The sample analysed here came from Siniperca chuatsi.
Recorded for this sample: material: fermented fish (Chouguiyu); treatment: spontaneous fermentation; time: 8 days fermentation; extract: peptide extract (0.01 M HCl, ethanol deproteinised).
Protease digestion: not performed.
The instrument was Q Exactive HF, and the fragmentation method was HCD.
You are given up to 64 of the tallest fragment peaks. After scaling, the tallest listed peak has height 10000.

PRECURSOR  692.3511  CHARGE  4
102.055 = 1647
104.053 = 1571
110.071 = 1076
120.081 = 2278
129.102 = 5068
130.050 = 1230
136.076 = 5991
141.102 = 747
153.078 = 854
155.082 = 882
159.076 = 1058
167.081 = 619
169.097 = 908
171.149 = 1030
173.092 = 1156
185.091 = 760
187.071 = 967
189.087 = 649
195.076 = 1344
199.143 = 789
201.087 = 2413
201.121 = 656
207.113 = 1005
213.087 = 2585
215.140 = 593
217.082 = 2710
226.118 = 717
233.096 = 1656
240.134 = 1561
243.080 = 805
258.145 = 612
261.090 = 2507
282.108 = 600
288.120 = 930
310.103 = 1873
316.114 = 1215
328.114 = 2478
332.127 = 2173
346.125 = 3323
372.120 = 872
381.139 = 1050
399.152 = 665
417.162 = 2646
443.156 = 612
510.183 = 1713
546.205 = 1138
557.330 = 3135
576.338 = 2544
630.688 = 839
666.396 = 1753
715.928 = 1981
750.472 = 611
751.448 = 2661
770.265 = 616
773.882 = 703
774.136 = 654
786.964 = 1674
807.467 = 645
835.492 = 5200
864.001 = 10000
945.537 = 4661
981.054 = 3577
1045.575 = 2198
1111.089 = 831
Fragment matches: y10²⁺ = 666.396; y11²⁺ = 715.928; y12²⁺ = 751.448; y13²⁺ = 786.964; y14²⁺ = 835.492; y14³⁺ = 557.330; y15²⁺ = 864.001; y15³⁺ = 576.338; y16²⁺ = 945.537; y16³⁺ = 630.688; y17²⁺ = 981.054; y18²⁺ = 1045.575; y19²⁺ = 1111.089; b1 = 130.050; b3 = 346.125; b4 = 417.162; b5 = 546.205; b2-H2O = 213.087; b3-H2O = 328.114; b4-H2O = 399.152; a1 = 102.055; PA-CO internal = 141.102; GP internal = 155.082; DA-CO internal = 159.076; PA internal = 169.097; AE-CO internal = 173.092; DA internal = 187.071; TD-CO internal = 189.087; AE internal = 201.087; TD internal = 217.082; GPA internal = 226.118; EM-CO internal = 233.096; PAA internal = 240.134; EM-H2O internal = 243.080; EK internal = 258.145; EM internal = 261.090; TDA internal = 288.120; DAE internal = 316.114; AEM internal = 332.127; M immonium = 104.053; Y immonium = 136.076
Peptide call: [Acetyl]-STDAEMEAYGPAAVYLRKPEKERI
Confidence: 0.99
Calculated monoisotopic mass: 2765.3694 Da; Bond coverage: 13 of 23; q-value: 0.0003; Neutral mass: 2765.375 Da; Order taken from the database: T2-D3, Y15-I24